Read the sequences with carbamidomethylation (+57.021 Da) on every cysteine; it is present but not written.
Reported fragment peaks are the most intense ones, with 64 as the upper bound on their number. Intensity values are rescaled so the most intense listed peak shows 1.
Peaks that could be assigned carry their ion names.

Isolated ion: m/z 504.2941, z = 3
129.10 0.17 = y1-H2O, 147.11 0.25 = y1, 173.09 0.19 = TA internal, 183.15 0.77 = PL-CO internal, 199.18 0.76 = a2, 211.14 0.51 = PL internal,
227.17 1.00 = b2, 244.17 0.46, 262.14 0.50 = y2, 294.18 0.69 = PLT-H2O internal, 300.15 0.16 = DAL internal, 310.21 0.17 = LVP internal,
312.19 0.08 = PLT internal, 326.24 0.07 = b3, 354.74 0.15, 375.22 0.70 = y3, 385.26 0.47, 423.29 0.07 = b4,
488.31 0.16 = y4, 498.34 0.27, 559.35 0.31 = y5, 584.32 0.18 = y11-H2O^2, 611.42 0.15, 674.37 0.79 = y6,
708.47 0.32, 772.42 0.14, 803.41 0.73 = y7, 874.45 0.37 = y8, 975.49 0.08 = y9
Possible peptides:
1. ILVPLTAEDALLDK (0.99)
Molecular formula: C69H119N15O22 | Calculated monoisotopic mass: 1509.8654 Da | Share of listed intensity explained: 82% | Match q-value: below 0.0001 | Protein: 5-aminovalerate aminotransferase DavT (davT, Q88RB9) | Protein positions: 399-412 | Species: Pseudomonas putida

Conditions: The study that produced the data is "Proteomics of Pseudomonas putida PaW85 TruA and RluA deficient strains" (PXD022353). The sample comes from Pseudomonas putida KT2440. The sample: strain: PaW85 (KT2440 isogenic); material: whole cells; genotype: rluA deletion; medium: M9 glucose + casamino acids; time: mid-log phase. Proteins were subjected to digestion with trypsin. The measurements were made on LTQ Orbitrap XL.